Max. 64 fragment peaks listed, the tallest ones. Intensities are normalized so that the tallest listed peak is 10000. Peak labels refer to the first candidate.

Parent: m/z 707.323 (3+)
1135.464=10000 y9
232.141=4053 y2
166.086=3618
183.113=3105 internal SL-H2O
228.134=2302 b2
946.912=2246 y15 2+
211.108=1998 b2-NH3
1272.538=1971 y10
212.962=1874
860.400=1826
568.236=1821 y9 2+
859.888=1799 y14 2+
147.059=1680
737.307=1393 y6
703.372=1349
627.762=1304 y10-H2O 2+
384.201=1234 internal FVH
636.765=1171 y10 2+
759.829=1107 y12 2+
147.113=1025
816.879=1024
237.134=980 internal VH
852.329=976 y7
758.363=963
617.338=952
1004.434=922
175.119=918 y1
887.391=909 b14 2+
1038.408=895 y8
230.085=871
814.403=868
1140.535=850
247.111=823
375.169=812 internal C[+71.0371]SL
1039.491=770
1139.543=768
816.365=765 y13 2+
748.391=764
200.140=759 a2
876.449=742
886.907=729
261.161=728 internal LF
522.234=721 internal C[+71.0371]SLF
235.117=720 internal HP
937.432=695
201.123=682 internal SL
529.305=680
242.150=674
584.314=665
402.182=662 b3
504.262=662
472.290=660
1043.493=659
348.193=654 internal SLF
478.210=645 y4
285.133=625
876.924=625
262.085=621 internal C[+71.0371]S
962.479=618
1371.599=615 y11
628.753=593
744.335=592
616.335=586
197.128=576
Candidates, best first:
#1 LNC[+71.0371]SLFVHPWDMQMDGR [almost certain, 99%]
Modifications: propionamide on C3
Elemental formula: C92H138N26O26S3
Calculated mass: 2118.9438 Da
Share of listed intensity explained: 61%
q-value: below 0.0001
Source protein: 2-amino-3-carboxymuconate-6-semialdehyde decarboxylase (ACMSD, Q0II68)
Protein positions: 167-183

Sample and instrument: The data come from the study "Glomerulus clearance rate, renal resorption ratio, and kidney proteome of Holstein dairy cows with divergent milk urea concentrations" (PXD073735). Sample species: Bos taurus. Sample details: strain: German Holstein; material: kidney cortex and medulla; medium: total mixed ration, 15% crude protein. enzyme=trypsin. Instrument used: Q Exactive HF.